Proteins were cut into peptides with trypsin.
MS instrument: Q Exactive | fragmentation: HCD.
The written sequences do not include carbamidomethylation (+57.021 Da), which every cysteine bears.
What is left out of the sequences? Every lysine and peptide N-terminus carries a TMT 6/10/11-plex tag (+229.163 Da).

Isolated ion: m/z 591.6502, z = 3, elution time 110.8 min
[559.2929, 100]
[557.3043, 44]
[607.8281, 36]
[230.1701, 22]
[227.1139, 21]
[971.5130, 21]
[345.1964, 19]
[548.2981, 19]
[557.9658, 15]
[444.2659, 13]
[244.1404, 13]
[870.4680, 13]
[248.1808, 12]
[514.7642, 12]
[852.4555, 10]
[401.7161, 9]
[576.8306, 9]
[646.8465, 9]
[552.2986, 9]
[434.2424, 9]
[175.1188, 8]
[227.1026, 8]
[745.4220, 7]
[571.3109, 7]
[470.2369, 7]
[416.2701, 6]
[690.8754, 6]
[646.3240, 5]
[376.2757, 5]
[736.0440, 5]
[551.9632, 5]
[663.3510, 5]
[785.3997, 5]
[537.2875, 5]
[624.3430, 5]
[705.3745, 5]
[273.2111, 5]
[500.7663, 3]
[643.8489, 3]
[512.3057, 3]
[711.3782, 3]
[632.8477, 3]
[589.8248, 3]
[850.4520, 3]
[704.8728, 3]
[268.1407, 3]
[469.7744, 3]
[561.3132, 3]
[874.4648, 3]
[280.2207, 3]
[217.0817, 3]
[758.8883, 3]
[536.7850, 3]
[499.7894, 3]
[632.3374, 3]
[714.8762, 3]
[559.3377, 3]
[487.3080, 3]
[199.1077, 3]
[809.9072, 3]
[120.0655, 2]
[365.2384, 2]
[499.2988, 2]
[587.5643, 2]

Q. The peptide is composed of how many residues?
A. 13 amino acid residues.

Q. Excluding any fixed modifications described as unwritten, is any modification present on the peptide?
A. Modifications to report: none.

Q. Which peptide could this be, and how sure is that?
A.
1) DVDSRPEIQRLDT	confident

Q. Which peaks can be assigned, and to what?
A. 120.0655 -> y(1); 199.1077 -> internal PE-CO; 217.0817 -> y(2)-H2O; 227.1026 -> internal PE; 230.1701 -> intact tag; 244.1404 -> internal SR; 345.1964 -> b(1); 401.7161 -> b(5)²⁺; 416.2701 -> a(2); 444.2659 -> b(2); 470.2369 -> internal SRPE; 514.7642 -> b(7)²⁺; 559.2929 -> b(3); 571.3109 -> b(8)²⁺; 607.8281 -> y(10)²⁺; 624.3430 -> internal PEIQR; 632.3374 -> y(5); 646.3240 -> b(4); 704.8728 -> b(10)-NH3²⁺; 705.3745 -> b(10)-NH3²⁺ M+1; 714.8762 -> y(12)²⁺; 745.4220 -> y(6); 785.3997 -> b(5)-NH3; 874.4648 -> y(7); 971.5130 -> y(8)

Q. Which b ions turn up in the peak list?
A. b1, b2, b3, b4, b5, b7 and b8.

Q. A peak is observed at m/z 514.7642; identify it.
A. The peak at m/z 514.7642 is b(7)²⁺: the first 7 residues (DVDSRPE), charge 2+.

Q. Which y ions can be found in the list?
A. y1, y5, y6, y7, y8, y10 and y12.

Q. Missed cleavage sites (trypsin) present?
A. Missed after R10; count 1.